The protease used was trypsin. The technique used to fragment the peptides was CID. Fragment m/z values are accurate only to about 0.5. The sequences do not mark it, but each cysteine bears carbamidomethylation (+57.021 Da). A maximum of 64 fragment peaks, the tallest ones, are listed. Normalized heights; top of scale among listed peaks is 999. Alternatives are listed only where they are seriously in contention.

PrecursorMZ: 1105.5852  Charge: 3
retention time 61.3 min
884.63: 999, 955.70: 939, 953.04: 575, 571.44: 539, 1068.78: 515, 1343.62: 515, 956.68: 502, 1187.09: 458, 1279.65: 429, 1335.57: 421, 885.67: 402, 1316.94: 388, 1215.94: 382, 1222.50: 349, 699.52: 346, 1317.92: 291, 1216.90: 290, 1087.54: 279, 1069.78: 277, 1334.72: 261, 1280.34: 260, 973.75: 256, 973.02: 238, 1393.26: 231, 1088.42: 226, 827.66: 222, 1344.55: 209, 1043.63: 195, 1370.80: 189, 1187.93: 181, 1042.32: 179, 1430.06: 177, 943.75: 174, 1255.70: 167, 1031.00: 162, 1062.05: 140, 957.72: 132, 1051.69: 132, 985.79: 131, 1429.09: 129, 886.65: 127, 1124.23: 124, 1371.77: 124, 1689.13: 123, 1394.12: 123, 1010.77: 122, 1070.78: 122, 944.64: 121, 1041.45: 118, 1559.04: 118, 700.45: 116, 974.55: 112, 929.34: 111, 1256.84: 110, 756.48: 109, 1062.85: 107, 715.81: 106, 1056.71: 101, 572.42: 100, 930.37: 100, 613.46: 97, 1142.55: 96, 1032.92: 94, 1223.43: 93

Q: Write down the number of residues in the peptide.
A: A total of 32 residues.

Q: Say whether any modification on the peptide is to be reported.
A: No reportable modification.

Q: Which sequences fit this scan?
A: MGVGDAVQNAKAIDSAVEELTFIAGQKPVVTR, 99%

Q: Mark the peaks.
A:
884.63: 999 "y8", 955.70: 939 "y9", 953.04: 575 "?", 571.44: 539 "y5", 1068.78: 515 "y10", 1343.62: 515 "y25^2", 956.68: 502 "y9 isotope", 1187.09: 458 "y22^2", 1279.65: 429 "y24^2", 1335.57: 421 "?", 885.67: 402 "y8 isotope", 1316.94: 388 "y12", 1215.94: 382 "y11", 1222.50: 349 "y23^2", 699.52: 346 "y6", 1317.92: 291 "y12 isotope", 1216.90: 290 "y11 isotope", 1087.54: 279 "y20^2", 1069.78: 277 "y10 isotope", 1334.72: 261 "?", 1280.34: 260 "?", 973.75: 256 "?", 973.02: 238 "y18^2", 1393.26: 231 "y26^2", 1088.42: 226 "?", 827.66: 222 "y7", 1344.55: 209 "?", 1043.63: 195 "?", 1370.80: 189 "b14", 1187.93: 181 "?", 1042.32: 179 "?", 1430.06: 177 "y13", 943.75: 174 "b19^2", 1255.70: 167 "b13", 1031.00: 162 "y19^2", 1062.05: 140 "y31^3", 957.72: 132 "?", 1051.69: 132 "?", 985.79: 131 "?", 1429.09: 129 "?", 886.65: 127 "?", 1124.23: 124 "b22^2", 1371.77: 124 "b14 isotope", 1689.13: 123 "?", 1394.12: 123 "?", 1010.77: 122 "?", 1070.78: 122 "?", 944.64: 121 "?", 1041.45: 118 "?", 1559.04: 118 "y14", 700.45: 116 "y6 isotope", 974.55: 112 "?", 929.34: 111 "?", 1256.84: 110 "b13 isotope", 756.48: 109 "?", 1062.85: 107 "?", 715.81: 106 "?", 1056.71: 101 "?", 572.42: 100 "y5 isotope", 930.37: 100 "?", 613.46: 97 "?", 1142.55: 96 "b12", 1032.92: 94 "?", 1223.43: 93 "?"

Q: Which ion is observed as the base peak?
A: The annotation at m/z 884.63 is y8, which stands for the last 8 residues (GQKPVVTR), charge 1+.

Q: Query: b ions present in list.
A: b12, b13, b14, b19 and b22.

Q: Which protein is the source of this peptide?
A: Large ribosomal subunit protein uL5 (rplE, P12877), residues 38 to 69.

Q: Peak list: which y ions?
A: y5, y6, y7, y8, y9, y10, y11, y12, y13, y14, y18, y19, y20, y22, y23, y24, y25, y26 and y31.